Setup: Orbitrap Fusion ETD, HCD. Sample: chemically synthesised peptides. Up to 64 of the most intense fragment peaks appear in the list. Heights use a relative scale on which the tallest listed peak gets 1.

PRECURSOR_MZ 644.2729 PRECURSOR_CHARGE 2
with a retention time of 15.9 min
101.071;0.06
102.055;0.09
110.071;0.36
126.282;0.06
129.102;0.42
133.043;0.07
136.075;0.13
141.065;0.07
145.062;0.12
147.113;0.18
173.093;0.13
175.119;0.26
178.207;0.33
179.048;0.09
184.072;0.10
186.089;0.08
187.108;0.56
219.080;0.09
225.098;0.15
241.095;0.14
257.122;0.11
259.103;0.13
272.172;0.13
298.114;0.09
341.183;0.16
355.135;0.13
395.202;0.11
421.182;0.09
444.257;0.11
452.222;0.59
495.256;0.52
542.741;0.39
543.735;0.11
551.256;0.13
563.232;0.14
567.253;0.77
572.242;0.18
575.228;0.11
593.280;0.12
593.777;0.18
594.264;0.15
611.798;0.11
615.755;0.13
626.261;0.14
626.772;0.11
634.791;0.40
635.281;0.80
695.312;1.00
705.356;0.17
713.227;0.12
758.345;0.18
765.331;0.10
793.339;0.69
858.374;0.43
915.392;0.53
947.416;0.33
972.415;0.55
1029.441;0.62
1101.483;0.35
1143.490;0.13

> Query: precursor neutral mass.
The expression (m/z − 1.00728) × 2 evaluates to 1286.531 Da.

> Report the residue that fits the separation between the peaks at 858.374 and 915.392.
For a gap of 57.018, the match is glycine (G), with residue mass 57.021.

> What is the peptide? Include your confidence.
GSGGGGGYQDGGYR (99%)

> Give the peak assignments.
y6 = 695.312, precursor-H2O 2+ = 635.281, y5 = 567.253, y10 = 1029.441, y4 = 452.222, y9 = 972.415, y8 = 915.392, y7 = 858.374, y1 = 175.119, y12 2+ = 572.242, b4-H2O = 241.095, y12-H2O 2+ = 563.232, y12 = 1143.490, immonium Y = 136.075, y13 2+ = 615.755, b4 = 259.103, b6-H2O = 355.135, b2 = 145.062, y3 = 395.202, y11 2+ = 543.735, b8-H2O = 575.228, b3-H2O = 184.072, y7-NH3 2+ = 421.182, b5-H2O = 298.114, immonium Q = 101.071

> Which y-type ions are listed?
y1, y3, y4, y5, y6, y7, y8, y9, y10, y11, y12 and y13.

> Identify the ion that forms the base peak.
Identity of m/z 695.312: y6 - the last 6 residues (QDGGYR), charge 1+.